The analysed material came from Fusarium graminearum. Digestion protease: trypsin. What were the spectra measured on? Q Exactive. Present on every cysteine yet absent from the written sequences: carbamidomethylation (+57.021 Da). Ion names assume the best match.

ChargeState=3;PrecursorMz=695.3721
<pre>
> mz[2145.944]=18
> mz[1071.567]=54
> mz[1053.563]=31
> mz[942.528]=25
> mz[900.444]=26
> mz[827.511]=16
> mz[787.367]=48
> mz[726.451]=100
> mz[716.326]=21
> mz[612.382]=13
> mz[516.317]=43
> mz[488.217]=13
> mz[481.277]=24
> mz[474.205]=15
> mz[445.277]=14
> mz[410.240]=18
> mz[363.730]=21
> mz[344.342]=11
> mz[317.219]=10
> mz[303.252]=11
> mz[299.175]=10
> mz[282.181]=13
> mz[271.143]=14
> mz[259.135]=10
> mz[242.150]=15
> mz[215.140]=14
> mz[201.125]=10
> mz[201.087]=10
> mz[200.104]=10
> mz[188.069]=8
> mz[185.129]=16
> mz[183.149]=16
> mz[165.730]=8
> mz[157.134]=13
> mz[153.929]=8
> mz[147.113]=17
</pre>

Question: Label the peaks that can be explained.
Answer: 147.113 y1+; 317.219 y3+; 445.277 y4+; 516.317 y5+; 726.451 y7+; 363.730 y7++; 942.528 y9+; 1071.567 y10+; 185.129 b2+; 242.150 b3+; 488.217 b5+; 787.367 b8+; 900.444 b9+; 1053.563 y10-H2O+; 157.134 a2+; 200.104 int AQ; 201.087 int AE; 271.143 int AQA; 282.181 int PIA; 299.175 int QAV; 410.240 int PIAQ; 481.277 int PIAQA

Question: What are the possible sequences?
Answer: IAGMDVAELIEDTPIAQAVK
P(correct): 0.99